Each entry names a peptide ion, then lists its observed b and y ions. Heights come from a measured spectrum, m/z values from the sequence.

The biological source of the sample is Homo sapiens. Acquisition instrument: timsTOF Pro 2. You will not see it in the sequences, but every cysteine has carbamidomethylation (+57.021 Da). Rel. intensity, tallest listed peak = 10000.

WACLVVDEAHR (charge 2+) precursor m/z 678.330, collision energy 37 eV
258.124 -- 10000 = b2
383.215 -- 4856 = y3
418.154 -- 2856 = b3
512.258 -- 5498 = y4
531.238 -- 3928 = b4
627.284 -- 7358 = y5
726.353 -- 5645 = y6
825.421 -- 7500 = y7
844.402 -- 3713 = b7
938.505 -- 8213 = y8
1098.536 -- 6572 = y9
1169.573 -- 2644 = y10
1181.541 -- 2786 = b10

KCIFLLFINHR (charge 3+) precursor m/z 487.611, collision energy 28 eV
343.690 -- 7598 = y5^2
400.232 -- 4187 = y6^2
402.217 -- 3877 = b3
426.221 -- 5503 = y3
530.309 -- 6743 = y8^2
539.305 -- 10000 = y4
549.285 -- 7827 = b4
586.851 -- 10000 = y9^2
662.369 -- 4883 = b5
686.373 -- 6514 = y5
775.453 -- 4729 = b6
799.457 -- 4729 = y6
912.541 -- 7285 = y7
922.522 -- 7285 = b7
1059.610 -- 5581 = y8

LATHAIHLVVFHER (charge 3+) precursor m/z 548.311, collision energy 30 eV
286.176 -- 2654 = b3
344.182 -- 4075 = y5^2
372.711 -- 4456 = b7^2
423.235 -- 4880 = b4
429.253 -- 5591 = b8^2
441.220 -- 9102 = y3
518.788 -- 6255 = y8^2
528.322 -- 5405 = b10^2
588.289 -- 3413 = y4
607.356 -- 1943 = b6
610.849 -- 5073 = y10^2
670.385 -- 2228 = b12^2
679.378 -- 6396 = y11^2
687.357 -- 10000 = y5
729.902 -- 3745 = y12^2
734.907 -- 4834 = b13^2
744.415 -- 6255 = b7
765.420 -- 3269 = y13^2
786.426 -- 9146 = y6
899.510 -- 1896 = y7
956.568 -- 474 = b9
1036.569 -- 3459 = y8
1149.653 -- 1659 = y9

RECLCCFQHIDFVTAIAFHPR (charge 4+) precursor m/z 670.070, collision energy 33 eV
272.172 -- 4832 = y2
278.653 -- 2974 = y4^2
370.714 -- 6484 = y6^2
406.232 -- 5337 = y7^2
409.231 -- 3987 = y3
446.182 -- 1655 = b3
456.756 -- 3413 = y8^2
556.299 -- 3513 = y4
559.266 -- 2500 = b4
579.825 -- 2668 = y10^2
627.336 -- 10000 = y5
637.338 -- 5171 = y11^2
646.260 -- 2668 = b9^2
693.880 -- 3210 = y12^2
702.802 -- 2805 = b10^2
719.296 -- 3345 = b5
740.420 -- 3547 = y6
760.316 -- 5405 = b11^2
762.410 -- 2871 = y13^2
811.457 -- 1588 = y7
826.439 -- 2568 = y14^2
833.850 -- 3040 = b12^2
879.327 -- 912 = b6
883.384 -- 2500 = b13^2
912.505 -- 3818 = y8
933.908 -- 980 = b14^2
969.426 -- 2263 = b15^2
1025.968 -- 2332 = b16^2
1026.395 -- 1926 = b7
1061.487 -- 3074 = b17^2
1154.454 -- 811 = b8
1291.513 -- 2196 = b9
1386.753 -- 1892 = y12

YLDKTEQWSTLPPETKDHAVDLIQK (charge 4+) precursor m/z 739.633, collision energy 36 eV
388.255 -- 6587 = y3
501.340 -- 4714 = y4
576.272 -- 10000 = b9^2
616.366 -- 5205 = y5
621.324 -- 8374 = b5
747.402 -- 6831 = y13^2
750.367 -- 4553 = b6
795.928 -- 9268 = y14^2
852.470 -- 5527 = y15^2
878.425 -- 7480 = b7
902.994 -- 5771 = y16^2
923.531 -- 4473 = y8
946.510 -- 5771 = y17^2
1038.558 -- 6421 = y9
1039.549 -- 2847 = y18^2
1064.505 -- 4714 = b8
1252.584 -- 7075 = b10
1365.668 -- 4878 = b11

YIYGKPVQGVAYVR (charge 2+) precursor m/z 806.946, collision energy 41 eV
440.218 -- 9175 = b3
508.288 -- 5322 = y4
664.378 -- 6421 = y6
792.436 -- 9082 = y7
891.505 -- 7158 = y8
988.557 -- 10000 = y9
1116.652 -- 4404 = y10
1173.674 -- 2477 = y11
1176.641 -- 5415 = b11
1336.737 -- 3579 = y12

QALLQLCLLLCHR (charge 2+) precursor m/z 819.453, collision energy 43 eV
313.187 -- 7417 = b3
426.271 -- 4243 = b4
472.209 -- 3804 = y3
585.293 -- 7656 = y4
667.414 -- 3464 = b6
698.377 -- 10000 = y5
811.461 -- 3123 = y6
940.528 -- 2537 = b8
971.491 -- 4341 = y7
1053.613 -- 5024 = b9
1084.575 -- 3123 = y8
1166.697 -- 3171 = b10
1212.634 -- 1171 = y9
1325.718 -- 2927 = y10
1326.727 -- 3999 = b11

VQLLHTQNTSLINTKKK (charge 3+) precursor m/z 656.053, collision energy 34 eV
228.134 -- 7041 = b2
275.208 -- 4868 = y2
454.302 -- 4146 = b4
504.350 -- 3223 = y4
518.283 -- 1382 = b9^2
573.846 -- 10000 = y10^2
591.361 -- 1644 = b5
618.393 -- 724 = y5
688.399 -- 5791 = y12^2
692.409 -- 3420 = b6
731.477 -- 4868 = y6
756.928 -- 4604 = y13^2
813.470 -- 6709 = y14^2
820.468 -- 1250 = b7
844.561 -- 3486 = y7
870.012 -- 7104 = y15^2
931.594 -- 4473 = y8
934.042 -- 4736 = y16^2
934.510 -- 2236 = b8
1032.641 -- 592 = y9
1035.558 -- 4736 = b9
1122.590 -- 5459 = b10
1146.684 -- 4080 = y10
1235.674 -- 3093 = b11
1274.743 -- 3618 = y11
1348.758 -- 2236 = b12

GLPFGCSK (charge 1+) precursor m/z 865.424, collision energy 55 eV
394.175 -- 10000 = y3
415.234 -- 7588 = b4
451.197 -- 5747 = y4
632.286 -- 8853 = b6
695.318 -- 7124 = y6